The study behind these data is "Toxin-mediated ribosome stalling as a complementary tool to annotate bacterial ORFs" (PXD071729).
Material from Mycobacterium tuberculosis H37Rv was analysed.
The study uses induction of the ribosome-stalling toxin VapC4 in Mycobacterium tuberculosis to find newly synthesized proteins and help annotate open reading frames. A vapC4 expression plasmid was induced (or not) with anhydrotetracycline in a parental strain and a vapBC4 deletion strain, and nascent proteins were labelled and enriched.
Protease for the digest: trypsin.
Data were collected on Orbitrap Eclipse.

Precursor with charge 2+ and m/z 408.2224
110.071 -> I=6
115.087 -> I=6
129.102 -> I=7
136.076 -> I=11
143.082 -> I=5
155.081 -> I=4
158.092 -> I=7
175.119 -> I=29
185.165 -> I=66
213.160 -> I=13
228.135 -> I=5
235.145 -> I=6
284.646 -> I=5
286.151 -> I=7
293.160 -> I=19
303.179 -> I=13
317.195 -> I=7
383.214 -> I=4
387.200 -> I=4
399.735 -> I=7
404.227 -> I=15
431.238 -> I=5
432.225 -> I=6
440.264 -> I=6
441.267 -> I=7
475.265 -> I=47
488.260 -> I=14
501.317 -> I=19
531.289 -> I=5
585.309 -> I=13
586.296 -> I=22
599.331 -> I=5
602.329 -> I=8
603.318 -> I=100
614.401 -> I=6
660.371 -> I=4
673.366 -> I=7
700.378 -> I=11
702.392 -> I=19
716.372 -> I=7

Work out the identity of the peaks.
a(2) (115.09) | b(2) (143.08) | y(1)-NH3 (158.09) | y(1) (175.12) | y(3) (317.20) | y(4) (432.23) | y(5) (531.29) | y(6)-NH3 (585.31) | y(6) (602.33) | y(7) (673.37)

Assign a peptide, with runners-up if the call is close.
AAAAVDAAR
Assignment confidence: almost certain, 99%
Further peaks fit a co-eluting peptide: IVQATGAR [z=2] - b(2) (213.16) | y(3) (303.18) | y(4) (404.23) | y(5) (475.27) | y(7) (702.39)